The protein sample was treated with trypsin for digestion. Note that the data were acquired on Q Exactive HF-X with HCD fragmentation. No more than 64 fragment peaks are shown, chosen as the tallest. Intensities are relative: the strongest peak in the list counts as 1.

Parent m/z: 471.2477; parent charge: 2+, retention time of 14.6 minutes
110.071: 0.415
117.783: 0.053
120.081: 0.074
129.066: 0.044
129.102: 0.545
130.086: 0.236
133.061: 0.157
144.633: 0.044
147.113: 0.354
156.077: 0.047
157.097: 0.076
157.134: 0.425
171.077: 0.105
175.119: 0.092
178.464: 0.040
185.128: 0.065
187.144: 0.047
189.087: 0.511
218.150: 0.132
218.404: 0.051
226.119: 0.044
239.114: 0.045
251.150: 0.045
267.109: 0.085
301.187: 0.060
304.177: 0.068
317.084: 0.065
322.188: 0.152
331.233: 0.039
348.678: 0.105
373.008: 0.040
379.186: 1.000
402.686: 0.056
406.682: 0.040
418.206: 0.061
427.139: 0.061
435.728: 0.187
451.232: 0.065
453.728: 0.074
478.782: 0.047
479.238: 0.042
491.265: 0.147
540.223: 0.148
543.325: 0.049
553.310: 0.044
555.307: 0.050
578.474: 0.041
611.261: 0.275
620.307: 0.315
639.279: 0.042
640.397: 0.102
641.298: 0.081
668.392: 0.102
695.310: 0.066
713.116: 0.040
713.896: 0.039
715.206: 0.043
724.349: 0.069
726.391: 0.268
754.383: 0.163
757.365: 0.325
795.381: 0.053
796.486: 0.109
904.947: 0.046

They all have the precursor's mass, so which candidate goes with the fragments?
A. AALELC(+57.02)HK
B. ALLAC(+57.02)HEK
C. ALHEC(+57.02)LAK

Answer: C
The b and y ions that match come to 3 for A, 6 for B and 15 for C.

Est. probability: 99%
Peak labels: [(110.071, "Imm-H"), (129.102, "y_1-18"), (130.086, "y_1-17"), (147.113, "y_1"), (157.134, "a_2"), (185.128, "b_2"), (218.150, "y_2"), (226.119, "b_4^2"), (239.114, "int HE-28"), (251.150, "int LH"), (267.109, "int HE"), (304.177, "b_3-18"), (322.188, "b_3"), (331.233, "y_3"), (379.186, "y_6^2"), (427.139, "int HEC(+57.02)"), (435.728, "y_7^2"), (451.232, "b_4"), (491.265, "y_4"), (540.223, "int LHEC(+57.02)"), (611.261, "b_5"), (620.307, "y_5"), (724.349, "b_6"), (757.365, "y_6"), (795.381, "b_7")]